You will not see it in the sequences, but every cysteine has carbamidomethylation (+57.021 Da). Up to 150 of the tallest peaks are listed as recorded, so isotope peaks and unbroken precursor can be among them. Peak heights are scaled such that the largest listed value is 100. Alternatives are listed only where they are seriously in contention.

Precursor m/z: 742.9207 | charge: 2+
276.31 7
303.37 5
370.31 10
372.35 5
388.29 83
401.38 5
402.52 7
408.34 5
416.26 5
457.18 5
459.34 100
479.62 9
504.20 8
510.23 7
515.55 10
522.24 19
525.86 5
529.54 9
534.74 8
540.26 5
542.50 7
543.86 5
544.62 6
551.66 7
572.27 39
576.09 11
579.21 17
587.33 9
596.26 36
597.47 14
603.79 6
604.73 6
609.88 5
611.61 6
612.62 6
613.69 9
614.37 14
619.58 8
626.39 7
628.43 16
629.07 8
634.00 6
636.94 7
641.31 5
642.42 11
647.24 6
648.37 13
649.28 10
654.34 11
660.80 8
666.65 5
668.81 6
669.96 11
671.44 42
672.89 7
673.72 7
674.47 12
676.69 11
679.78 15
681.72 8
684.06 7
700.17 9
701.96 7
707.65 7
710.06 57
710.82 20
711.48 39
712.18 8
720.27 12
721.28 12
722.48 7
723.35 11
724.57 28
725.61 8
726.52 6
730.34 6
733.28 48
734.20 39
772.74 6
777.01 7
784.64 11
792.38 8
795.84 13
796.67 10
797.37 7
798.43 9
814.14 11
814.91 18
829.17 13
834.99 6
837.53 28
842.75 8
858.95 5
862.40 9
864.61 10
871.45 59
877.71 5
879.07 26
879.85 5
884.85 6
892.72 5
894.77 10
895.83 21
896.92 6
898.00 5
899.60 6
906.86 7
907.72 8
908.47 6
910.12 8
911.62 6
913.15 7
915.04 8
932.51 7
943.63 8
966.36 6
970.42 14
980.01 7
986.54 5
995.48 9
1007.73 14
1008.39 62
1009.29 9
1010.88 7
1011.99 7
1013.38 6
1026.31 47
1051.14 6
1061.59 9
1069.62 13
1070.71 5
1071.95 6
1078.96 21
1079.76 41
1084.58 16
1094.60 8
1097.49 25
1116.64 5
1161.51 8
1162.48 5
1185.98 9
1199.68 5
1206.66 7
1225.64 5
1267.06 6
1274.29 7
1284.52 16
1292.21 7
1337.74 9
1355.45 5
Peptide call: TVAENVSLVIAPGSK
P(correct): 99%
Not ruled out: -
Modifications: none
Chemical formula: C65H113N17O22
Calculated monoisotopic mass: 1483.8246 Da
Precursor mass error: +1.5 ppm
Explained intensity: 26%
Residues the ladder does not order: T1-V2, A3-E4, S7-L8, P12-K15
Fragment ions:
y4 388.29
y5 459.34
y6 572.27
y7 671.44
y9 871.45
y10 970.42
y11 1084.58
y13 1284.52
b6 614.37
b10 1026.31
b11 1097.49
y7-NH3 654.34
b6-H2O 596.26
b8-NH3 797.37

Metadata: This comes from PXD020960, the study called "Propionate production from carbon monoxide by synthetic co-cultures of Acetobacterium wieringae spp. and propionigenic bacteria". The study's record names Acetobacterium wieringae and Anaerotignum neopropionicum DSM 3847. Sample conditions: strain: Acetobacterium wieringae strain JM + Anaerotignum neopropionicum DSM 3847; material: cell pellet; treatment: carbon monoxide with 20 mM acetate; medium: basal medium with 1 mM formate, 0.1 g/L yeast extract, 20 mM acetate, CO/N2/CO2 (50:30:20) headspace; time: day 4; extract: SDS lysate, in-gel trypsin digest; fraction: gel slice 1. The protease used was trypsin. Instrument and fragmentation method: LTQ Orbitrap, CID. The fragment scans are low resolution (about ±0.5 m/z).